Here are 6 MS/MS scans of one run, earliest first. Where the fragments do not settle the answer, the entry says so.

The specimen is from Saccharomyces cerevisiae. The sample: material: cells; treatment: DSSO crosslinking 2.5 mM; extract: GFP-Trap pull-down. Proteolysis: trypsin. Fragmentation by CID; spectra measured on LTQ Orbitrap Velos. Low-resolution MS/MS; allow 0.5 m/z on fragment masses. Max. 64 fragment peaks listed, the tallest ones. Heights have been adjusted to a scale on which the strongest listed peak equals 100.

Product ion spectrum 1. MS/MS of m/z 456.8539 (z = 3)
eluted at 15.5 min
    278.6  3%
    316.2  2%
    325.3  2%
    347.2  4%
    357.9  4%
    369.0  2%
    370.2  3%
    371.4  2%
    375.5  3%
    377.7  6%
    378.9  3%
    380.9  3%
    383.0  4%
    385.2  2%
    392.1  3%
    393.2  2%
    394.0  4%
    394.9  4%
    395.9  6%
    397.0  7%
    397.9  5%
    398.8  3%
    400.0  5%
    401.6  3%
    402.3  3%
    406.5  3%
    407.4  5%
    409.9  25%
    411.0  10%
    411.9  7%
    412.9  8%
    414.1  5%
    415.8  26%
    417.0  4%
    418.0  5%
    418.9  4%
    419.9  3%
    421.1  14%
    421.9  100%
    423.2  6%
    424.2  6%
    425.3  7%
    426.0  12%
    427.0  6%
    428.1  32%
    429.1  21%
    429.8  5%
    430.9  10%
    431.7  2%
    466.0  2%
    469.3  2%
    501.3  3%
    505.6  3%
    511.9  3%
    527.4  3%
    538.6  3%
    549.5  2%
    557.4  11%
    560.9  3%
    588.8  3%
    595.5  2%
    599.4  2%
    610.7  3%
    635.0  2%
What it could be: no reliable match

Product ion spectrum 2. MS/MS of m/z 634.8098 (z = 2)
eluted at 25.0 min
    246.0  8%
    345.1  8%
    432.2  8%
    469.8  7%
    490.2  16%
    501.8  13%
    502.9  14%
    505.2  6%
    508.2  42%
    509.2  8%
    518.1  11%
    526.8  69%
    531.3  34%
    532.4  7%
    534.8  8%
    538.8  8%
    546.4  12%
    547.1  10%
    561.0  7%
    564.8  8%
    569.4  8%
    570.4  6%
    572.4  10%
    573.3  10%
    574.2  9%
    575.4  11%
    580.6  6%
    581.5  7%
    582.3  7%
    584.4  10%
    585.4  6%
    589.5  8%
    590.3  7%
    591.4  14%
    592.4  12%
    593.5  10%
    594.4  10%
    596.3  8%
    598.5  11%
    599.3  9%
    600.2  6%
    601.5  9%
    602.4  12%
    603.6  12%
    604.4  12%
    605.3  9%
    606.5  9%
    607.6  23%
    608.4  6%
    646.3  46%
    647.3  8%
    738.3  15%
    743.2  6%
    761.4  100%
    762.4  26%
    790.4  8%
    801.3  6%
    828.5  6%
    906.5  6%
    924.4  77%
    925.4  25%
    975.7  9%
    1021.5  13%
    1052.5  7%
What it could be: not identified

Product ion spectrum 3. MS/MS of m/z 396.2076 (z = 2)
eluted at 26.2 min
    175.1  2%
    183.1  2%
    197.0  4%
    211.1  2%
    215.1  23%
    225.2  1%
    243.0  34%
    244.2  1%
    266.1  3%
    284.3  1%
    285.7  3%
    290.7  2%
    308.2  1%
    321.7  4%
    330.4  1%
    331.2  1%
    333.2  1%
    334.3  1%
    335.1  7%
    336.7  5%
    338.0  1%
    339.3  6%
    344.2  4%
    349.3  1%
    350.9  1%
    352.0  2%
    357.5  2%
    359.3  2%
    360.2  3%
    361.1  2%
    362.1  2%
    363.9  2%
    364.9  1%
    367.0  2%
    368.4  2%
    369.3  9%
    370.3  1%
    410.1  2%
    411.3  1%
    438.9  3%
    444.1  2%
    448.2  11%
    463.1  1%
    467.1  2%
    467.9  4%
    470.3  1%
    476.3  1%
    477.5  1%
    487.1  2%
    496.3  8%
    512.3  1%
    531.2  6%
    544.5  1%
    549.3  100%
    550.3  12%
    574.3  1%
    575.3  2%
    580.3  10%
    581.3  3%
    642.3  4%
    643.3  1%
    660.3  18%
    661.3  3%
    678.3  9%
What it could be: unassigned

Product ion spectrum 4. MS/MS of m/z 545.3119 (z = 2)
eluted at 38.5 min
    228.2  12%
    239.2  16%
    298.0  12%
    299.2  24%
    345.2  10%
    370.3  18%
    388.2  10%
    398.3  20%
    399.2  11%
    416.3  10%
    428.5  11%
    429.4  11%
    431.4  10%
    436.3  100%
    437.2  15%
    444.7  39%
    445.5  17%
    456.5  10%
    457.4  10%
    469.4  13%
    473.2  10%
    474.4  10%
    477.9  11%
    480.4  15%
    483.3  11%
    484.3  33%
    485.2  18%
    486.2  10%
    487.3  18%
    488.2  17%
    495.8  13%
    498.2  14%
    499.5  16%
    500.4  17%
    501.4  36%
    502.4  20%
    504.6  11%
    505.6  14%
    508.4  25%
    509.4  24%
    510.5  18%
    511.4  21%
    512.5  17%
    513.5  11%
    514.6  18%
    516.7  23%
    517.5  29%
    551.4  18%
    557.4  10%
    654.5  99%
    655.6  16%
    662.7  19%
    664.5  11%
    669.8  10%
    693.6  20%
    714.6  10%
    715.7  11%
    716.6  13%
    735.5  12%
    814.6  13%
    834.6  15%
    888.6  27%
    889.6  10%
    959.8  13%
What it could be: no peptide assigned

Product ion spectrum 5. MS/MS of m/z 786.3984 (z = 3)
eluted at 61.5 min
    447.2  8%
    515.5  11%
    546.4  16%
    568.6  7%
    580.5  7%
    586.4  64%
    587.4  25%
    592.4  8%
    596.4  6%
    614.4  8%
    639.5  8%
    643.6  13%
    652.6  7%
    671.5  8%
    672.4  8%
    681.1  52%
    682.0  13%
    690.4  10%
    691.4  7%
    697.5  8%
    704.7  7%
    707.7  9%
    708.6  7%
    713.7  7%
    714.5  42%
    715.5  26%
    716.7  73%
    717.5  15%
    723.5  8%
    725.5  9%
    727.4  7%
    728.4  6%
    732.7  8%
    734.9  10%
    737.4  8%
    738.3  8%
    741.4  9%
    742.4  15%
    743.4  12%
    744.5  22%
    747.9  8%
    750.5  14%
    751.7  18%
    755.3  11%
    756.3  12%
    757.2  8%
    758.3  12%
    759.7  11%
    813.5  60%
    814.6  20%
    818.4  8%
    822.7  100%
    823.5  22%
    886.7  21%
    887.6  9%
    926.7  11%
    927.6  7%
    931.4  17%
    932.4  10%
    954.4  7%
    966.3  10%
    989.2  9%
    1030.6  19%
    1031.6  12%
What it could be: no peptide assigned

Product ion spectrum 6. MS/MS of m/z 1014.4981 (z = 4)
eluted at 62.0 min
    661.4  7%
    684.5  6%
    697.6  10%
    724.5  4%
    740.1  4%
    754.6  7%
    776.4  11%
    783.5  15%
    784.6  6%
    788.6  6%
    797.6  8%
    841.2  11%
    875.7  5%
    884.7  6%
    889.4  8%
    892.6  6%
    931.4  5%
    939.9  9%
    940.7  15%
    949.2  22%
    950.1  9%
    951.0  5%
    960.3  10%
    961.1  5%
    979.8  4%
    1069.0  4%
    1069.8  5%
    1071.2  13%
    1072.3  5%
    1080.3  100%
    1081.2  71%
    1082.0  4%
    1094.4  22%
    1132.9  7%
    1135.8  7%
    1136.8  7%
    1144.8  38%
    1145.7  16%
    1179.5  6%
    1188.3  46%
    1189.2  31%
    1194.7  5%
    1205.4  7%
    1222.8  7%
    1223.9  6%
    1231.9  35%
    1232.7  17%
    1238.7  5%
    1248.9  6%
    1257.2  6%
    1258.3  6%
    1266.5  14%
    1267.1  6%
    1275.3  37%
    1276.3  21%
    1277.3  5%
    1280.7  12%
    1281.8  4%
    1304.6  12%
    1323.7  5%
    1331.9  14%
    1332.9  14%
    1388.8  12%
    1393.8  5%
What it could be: no confident match